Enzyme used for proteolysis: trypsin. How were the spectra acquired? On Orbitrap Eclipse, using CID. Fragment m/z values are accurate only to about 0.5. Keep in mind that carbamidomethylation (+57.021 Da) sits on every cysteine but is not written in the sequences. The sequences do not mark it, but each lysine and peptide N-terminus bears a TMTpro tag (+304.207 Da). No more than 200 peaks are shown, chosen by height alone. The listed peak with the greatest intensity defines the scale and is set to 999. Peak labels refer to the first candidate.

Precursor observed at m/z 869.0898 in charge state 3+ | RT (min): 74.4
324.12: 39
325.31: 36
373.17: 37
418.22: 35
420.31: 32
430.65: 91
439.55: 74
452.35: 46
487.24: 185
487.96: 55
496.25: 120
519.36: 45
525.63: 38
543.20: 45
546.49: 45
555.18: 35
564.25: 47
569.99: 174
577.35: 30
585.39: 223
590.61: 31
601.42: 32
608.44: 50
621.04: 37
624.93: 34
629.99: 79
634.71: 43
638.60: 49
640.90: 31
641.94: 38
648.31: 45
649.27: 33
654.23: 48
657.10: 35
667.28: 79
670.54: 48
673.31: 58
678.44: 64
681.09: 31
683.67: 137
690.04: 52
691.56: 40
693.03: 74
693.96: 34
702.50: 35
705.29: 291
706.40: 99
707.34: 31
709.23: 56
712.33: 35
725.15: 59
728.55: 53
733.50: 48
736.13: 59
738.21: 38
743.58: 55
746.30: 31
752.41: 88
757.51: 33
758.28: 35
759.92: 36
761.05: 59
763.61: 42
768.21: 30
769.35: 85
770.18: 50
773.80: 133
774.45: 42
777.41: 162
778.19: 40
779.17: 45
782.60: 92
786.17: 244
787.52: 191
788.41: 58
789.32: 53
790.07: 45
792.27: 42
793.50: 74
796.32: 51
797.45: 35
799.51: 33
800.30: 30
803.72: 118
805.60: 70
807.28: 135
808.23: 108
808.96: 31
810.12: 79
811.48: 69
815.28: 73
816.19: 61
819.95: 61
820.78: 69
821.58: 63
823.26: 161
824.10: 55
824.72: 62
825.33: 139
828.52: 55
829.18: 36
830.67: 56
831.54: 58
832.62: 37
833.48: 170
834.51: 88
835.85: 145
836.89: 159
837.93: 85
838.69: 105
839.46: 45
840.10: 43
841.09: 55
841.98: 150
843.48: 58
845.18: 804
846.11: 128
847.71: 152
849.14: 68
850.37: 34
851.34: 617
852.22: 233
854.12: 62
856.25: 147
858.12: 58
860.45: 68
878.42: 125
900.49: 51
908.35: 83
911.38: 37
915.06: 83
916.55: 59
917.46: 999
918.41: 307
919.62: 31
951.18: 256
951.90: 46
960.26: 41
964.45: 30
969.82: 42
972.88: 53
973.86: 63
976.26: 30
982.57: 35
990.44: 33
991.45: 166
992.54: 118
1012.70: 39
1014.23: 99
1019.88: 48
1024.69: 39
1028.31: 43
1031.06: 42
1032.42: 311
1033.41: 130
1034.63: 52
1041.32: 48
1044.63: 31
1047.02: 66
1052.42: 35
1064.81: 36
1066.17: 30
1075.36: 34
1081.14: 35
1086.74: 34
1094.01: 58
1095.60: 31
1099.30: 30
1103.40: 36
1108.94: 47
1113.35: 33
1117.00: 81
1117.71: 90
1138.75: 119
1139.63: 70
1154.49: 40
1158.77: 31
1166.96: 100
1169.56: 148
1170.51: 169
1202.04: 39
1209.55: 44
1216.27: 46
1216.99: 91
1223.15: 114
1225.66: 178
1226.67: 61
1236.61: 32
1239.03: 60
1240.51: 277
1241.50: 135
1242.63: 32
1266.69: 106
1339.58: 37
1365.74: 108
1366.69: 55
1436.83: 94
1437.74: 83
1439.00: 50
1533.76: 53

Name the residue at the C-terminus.
Arginine, symbol R.

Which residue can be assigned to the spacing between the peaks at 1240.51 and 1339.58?
Gap: 99.07 | Match: valine (V) | Residue mass: 99.07

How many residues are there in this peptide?
It has 20 residues.

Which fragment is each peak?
[(373.17, "y3"), (705.29, "y6"), (917.46, "y8"), (1032.42, "y9"), (1169.56, "y10"), (585.39, "y10++"), (1240.51, "y11"), (1339.58, "y12"), (915.06, "y16++"), (420.31, "b1"), (519.36, "b2"), (648.31, "b3"), (777.41, "b4"), (878.42, "b5"), (991.45, "b6"), (1266.69, "b8"), (1365.74, "b9"), (1436.83, "b10"), (787.52, "b11++"), (845.18, "b12++"), (951.18, "b14++"), (1117.00, "b17++"), (706.40, "y6 M+1"), (918.41, "y8 M+1"), (992.54, "b6 M+1"), (1033.41, "y9 M+1"), (1241.50, "y11 M+1"), (1366.69, "b9 M+1"), (1437.74, "b10 M+1")]

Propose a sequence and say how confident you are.
* DVEETLFQVAHDPDCGDVVR (0.99)

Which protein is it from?
Phosphatidate cytidylyltransferase, mitochondrial (TAMM41, Q96BW9), residues 271 to 290.

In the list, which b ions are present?
b1, b2, b3, b4, b5, b6, b8, b9, b10, b11, b12, b14 and b17.

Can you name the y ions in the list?
y3, y6, y8, y9, y10, y11, y12 and y16.